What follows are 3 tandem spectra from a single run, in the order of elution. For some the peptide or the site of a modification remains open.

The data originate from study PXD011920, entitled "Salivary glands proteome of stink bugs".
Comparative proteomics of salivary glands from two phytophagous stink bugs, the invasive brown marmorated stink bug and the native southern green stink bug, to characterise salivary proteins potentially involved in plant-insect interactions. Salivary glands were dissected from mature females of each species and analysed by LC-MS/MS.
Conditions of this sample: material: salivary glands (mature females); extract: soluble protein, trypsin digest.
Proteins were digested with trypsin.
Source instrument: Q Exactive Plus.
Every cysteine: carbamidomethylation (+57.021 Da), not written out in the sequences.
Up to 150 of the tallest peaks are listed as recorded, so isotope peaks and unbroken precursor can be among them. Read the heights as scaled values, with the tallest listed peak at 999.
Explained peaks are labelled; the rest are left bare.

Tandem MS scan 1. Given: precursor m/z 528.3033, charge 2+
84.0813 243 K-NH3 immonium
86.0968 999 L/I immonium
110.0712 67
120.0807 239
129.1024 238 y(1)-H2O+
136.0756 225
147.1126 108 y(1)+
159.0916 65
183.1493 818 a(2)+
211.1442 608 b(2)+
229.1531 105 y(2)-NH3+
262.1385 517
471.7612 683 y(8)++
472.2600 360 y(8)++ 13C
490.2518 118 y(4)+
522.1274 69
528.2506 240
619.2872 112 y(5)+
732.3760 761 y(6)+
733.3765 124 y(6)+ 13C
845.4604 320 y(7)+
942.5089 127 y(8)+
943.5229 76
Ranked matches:
1. IPLIEDEVK - 98%
Modified residues: none

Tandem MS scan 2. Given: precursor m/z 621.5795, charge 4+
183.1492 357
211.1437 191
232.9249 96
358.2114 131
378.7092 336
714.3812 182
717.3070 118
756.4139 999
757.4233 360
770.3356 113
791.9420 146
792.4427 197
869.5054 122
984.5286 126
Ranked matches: none found

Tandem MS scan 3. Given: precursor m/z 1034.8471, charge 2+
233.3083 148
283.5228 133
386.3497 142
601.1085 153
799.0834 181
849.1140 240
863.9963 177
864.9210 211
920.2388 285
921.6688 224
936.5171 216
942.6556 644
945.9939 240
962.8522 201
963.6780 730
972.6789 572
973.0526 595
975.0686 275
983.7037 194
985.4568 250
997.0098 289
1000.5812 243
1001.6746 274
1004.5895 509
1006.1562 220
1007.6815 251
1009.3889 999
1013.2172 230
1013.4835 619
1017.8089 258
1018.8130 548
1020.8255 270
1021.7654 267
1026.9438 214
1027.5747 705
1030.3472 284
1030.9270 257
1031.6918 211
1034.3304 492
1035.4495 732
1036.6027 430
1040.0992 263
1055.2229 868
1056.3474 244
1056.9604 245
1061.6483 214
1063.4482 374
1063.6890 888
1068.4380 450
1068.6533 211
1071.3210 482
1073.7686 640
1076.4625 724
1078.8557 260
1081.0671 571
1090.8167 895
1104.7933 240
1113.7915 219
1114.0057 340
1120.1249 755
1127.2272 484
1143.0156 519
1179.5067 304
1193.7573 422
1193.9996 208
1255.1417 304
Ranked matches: unidentified